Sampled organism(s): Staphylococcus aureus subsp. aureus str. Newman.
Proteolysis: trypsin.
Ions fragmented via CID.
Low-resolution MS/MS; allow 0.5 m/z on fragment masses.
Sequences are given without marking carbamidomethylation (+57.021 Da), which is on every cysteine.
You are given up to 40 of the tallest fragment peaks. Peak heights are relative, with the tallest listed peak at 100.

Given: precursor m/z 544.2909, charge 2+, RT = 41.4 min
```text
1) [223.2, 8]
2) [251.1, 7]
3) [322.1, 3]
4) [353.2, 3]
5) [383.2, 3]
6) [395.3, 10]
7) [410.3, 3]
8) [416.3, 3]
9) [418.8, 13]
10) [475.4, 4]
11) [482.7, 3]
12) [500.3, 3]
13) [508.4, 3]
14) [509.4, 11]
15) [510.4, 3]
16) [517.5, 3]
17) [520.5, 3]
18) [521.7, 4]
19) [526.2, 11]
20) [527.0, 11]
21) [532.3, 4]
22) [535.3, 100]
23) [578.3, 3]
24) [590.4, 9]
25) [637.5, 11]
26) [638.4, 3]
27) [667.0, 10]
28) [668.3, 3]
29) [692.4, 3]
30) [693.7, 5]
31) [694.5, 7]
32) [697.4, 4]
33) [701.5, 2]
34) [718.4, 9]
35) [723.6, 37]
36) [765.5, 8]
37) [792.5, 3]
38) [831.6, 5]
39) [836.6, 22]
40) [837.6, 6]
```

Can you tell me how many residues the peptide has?
9 residues long.

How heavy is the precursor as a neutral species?
Take the m/z, subtract 1.00728, multiply what remains by 2, and you get 1086.567 Da.

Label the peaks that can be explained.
{"475.4": "y4", "590.4": "y5", "718.4": "y6", "831.6": "y7", "701.5": "y6-NH3", "353.2": "b3-NH3", "697.4": "b6-NH3", "535.3": "precursor-H2O²⁺"}

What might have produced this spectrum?
- QQIQDTLNK 98%

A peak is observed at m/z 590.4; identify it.
The signal at m/z 590.4 corresponds to y5, namely the last 5 residues (DTLNK), charge 1+.